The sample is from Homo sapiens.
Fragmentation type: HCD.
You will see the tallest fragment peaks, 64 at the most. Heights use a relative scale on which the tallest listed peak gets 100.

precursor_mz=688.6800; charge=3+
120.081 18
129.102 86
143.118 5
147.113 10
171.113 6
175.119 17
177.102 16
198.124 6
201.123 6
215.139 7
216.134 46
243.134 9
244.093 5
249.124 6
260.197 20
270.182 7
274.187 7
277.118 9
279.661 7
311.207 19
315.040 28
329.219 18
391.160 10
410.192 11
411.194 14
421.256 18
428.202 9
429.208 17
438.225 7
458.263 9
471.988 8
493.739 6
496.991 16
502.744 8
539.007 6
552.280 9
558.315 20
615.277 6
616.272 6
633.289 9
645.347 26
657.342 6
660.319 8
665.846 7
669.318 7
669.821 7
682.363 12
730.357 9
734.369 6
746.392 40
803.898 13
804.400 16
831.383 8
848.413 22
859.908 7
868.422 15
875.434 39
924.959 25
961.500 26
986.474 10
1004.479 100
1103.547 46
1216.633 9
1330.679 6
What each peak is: {"120.081": "immonium F", "175.119": "y(1)", "198.124": "b(2)-H2O", "215.139": "int(LE-CO)", "216.134": "b(2)", "243.134": "int(LE)", "244.093": "int(EN)", "249.124": "int(EF-CO)", "274.187": "y(2)", "277.118": "int(EF)", "279.661": "y(4)²⁺", "311.207": "b(3)-H2O", "329.219": "b(3)", "391.160": "int(FEN)", "421.256": "y(3)", "438.225": "y(7)²⁺", "458.263": "b(4)", "493.739": "y(8)-H2O²⁺", "502.744": "y(8)²⁺", "552.280": "y(9)²⁺", "558.315": "y(4)", "645.347": "y(5)", "665.846": "y(11)²⁺", "730.357": "y(12)²⁺", "734.369": "b(6)", "746.392": "y(6)", "803.898": "y(13)²⁺", "804.400": "y(13)²⁺ 13C", "831.383": "b(7)-NH3", "848.413": "b(7)", "859.908": "y(14)-NH3²⁺", "868.422": "y(14)²⁺", "875.434": "y(7)", "924.959": "y(15)²⁺", "961.500": "b(8)", "986.474": "y(8)-H2O", "1004.479": "y(8)", "1103.547": "y(9)", "1216.633": "y(10)", "1330.679": "y(11)"}
Top hit: SKLEFENLVEETSHFVR
Confidence: 0.90
Modifications: none; Theoretical neutral mass: 2063.0324 Da; Mass error: -6.9 ppm; Backbone bonds with an ion: 15 of 16; Protein match: Glypican-6 (GPC6, Q9Y625); Protein positions: 79-95; Neutral mass: 2063.018 Da; Stretches of unproven order: S1-K2